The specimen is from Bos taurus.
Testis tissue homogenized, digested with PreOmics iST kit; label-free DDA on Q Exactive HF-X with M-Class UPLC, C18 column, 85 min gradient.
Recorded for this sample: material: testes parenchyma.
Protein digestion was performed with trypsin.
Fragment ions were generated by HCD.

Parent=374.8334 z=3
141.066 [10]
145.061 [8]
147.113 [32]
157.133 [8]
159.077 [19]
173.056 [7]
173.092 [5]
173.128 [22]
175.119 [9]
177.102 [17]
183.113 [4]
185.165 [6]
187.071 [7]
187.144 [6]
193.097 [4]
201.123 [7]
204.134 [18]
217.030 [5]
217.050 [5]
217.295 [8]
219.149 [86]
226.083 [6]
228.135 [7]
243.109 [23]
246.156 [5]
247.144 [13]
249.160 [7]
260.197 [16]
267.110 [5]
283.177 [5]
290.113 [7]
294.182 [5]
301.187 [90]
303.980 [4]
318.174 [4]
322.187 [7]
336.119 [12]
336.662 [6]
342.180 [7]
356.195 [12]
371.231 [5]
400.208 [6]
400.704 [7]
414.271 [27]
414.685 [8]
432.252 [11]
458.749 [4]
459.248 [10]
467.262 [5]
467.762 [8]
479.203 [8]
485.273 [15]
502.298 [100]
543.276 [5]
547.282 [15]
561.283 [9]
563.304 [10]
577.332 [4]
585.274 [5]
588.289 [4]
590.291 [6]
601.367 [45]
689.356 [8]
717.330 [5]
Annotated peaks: y_1 at 175.119; y_2 at 322.187; y_6-18^2+ at 414.685; y_3 at 459.248; y_7-18^2+ at 479.203; y_4 at 588.289; y_5 at 717.330
Best hit: FEEEEHFR
Estimated probability: 0.90
Other contenders: nothing close
Intensity explained: 6% | Bonds covered: 5 of 7 | From protein: Pitrilysin metalloproteinase 1 (PITRM1, F1MFA3) | Location: 691-698 | Organism: Bos taurus | Stretches of unproven order: F1-E3
Probable co-eluting peptide: DGYIPGK, 2+, precursor 375.19. Ions: y_1 at 147.113; b_2 at 173.056; y_2 at 204.134; y_3 at 301.187; b_3 at 336.119; y_4 at 414.271; y_5 at 577.332